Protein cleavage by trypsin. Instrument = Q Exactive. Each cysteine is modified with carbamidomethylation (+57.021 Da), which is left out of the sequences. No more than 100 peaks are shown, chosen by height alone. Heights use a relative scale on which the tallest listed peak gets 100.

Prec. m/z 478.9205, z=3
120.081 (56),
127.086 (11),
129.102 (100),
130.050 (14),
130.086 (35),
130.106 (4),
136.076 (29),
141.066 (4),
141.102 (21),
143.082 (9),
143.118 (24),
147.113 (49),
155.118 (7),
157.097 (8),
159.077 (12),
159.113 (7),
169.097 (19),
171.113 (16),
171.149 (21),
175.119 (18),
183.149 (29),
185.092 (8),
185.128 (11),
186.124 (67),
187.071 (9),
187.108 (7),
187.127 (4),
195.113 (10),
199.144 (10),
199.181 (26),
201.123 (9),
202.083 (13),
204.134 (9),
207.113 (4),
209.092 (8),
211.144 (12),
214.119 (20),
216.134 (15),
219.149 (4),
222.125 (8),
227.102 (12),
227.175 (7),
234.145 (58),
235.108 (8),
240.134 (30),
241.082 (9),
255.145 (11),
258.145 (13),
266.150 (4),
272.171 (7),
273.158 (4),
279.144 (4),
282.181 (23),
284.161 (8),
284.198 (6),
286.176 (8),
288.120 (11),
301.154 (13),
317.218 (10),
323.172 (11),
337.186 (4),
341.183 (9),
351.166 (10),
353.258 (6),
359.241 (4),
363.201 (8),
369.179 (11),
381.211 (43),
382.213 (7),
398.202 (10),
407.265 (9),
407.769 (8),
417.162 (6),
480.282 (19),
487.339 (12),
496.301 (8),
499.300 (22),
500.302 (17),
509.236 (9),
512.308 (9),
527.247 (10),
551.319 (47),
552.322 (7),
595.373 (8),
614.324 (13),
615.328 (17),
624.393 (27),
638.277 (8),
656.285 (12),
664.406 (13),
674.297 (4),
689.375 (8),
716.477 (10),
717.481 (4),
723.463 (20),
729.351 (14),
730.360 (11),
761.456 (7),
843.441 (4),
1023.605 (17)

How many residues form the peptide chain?
Peptide length = 13 residues.

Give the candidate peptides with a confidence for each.
EKTGEEPLAVFSK
How sure: almost certain

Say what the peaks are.
* 147.113 = y(1)
* 234.145 = y(2)
* 381.211 = y(3)
* 551.319 = y(5)
* 664.406 = y(6)
* 761.456 = y(7)
* 258.145 = b(2)
* 674.297 = b(6)
* 129.102 = y(1)-18
* 130.086 = y(1)-17
* 216.134 = y(2)-18
* 363.201 = y(3)-18
* 240.134 = b(2)-18
* 341.183 = b(3)-18
* 398.202 = b(4)-18
* 527.247 = b(5)-18
* 656.285 = b(6)-18
* 282.181 = int PLA
* 284.198 = int LAV
* 288.120 = int TGE
* 417.162 = int TGEE
* 120.081 = immonium F
* 130.106 = y(1)-18 iso1
* 382.213 = y(3) iso1
* 552.322 = y(5) iso1
Likely interfering peptide: NVVVSNVVHALRK, charge 3, m/z 478.96; its peaks: b(2) 214.119, y(4) 487.339, y(5) 624.393, y(6) 723.463, y(9) 1023.605